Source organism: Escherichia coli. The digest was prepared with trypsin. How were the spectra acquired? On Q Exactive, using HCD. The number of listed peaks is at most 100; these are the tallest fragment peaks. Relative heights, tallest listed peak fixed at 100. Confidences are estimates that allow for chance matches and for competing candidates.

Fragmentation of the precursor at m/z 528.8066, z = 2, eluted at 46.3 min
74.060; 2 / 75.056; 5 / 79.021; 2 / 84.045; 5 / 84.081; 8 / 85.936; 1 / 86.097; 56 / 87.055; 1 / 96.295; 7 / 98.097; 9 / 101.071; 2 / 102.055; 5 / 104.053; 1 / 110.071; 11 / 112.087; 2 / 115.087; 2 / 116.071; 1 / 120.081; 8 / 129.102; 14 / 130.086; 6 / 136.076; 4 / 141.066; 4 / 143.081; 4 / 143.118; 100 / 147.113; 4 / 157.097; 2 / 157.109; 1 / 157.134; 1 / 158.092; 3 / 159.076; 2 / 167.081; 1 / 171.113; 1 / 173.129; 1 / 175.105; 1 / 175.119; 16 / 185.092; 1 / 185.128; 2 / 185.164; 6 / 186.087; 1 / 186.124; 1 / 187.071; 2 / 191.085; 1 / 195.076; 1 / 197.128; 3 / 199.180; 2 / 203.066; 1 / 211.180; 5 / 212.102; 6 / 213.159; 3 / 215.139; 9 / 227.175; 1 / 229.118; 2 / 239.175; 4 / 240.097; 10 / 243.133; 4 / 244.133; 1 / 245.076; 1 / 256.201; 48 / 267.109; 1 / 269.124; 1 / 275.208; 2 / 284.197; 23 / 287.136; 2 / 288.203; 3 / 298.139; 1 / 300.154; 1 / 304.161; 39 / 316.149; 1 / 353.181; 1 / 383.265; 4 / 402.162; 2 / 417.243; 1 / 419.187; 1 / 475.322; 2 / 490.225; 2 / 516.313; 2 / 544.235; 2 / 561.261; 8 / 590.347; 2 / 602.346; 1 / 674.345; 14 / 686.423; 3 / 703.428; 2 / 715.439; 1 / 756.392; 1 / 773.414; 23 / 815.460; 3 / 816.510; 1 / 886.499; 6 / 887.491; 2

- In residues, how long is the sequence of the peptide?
  It contains 9 residues.

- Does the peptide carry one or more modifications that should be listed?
  Yes. Reportable: carbamidomethylation on the N-terminus.

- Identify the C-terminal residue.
  Residue: arginine (R).

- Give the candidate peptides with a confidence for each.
  1) [Carbamidomethyl]-ILVIAADER 0.90

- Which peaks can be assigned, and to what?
  imm. E-H2O = 84.045; imm. L/I = 86.097; imm. E = 102.055; imm. R-NH3 = 112.087; int AA-CO = 115.087; int AA = 143.081; a1+ = 143.118; y1-H2O+ = 157.109; int IA-CO = 157.134; y1-NH3+ = 158.092; int AD-CO = 159.076; b1+ = 171.113; y1+ = 175.119; int IA = 185.128; int LV-CO = 185.164; int AD = 187.071; int LV = 213.159; int DE = 245.076; a2+ = 256.201; b2+ = 284.197; y2-NH3+ = 287.136; y2+ = 304.161; b3+ = 383.265; y3-NH3+ = 402.162; y3+ = 419.187; y4+ = 490.225; y5-NH3+ = 544.235; y5+ = 561.261; y6+ = 674.345; y7-NH3+ = 756.392; y7+ = 773.414; y8+ = 886.499

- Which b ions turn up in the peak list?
  b1, b2 and b3.

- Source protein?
  Protein/nucleic acid deglycase HchA (hchA, Q8XB78), residues 51 to 59.